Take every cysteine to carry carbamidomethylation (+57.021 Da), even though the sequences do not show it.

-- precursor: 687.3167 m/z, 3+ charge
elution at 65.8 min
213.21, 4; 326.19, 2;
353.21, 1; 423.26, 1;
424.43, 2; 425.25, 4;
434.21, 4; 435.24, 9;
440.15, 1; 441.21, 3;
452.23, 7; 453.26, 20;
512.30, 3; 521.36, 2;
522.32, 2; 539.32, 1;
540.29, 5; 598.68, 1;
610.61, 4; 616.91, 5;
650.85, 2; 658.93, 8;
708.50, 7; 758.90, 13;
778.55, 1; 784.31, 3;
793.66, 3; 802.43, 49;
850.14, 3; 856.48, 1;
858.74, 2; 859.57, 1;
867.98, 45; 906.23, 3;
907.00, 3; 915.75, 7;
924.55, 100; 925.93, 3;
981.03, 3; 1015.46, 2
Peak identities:
  213.21 b2
  512.30 y8-H2O^2+
  521.36 y8^2+
  658.93 y10^2+
  708.50 y11^2+
  758.90 y12^2+
  802.43 y13^2+
  867.98 y14^2+
  924.55 y15^2+
  981.03 y16^2+
Interpretation: VIIMSTVCDRCGYRSNE
Conf.: high, 99%
Monoisotopic mass: 2058.9285 Da | Precursor error: -0.1 ppm | Share of listed intensity explained: 69% | Cleavages seen: 8 of 16 | Organism: Schizosaccharomyces pombe | Precursor neutral mass: 2058.928 Da | Stretches of unproven order: C8-D9, R10-E17

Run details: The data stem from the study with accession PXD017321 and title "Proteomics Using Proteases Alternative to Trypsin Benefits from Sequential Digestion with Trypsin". The biological material was derived from Schizosaccharomyces pombe OY26. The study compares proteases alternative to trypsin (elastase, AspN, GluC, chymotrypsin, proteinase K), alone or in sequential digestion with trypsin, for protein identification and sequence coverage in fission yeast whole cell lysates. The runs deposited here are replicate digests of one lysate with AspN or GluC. Recorded for this sample: strain: oy26; material: whole cell lysate; extract: in-gel digest with GluC. Protease used: Glu-C. The instrument in this experiment was LTQ Orbitrap Elite; ions were fragmented by CID. Expect fragment mass errors of up to 0.5 m/z.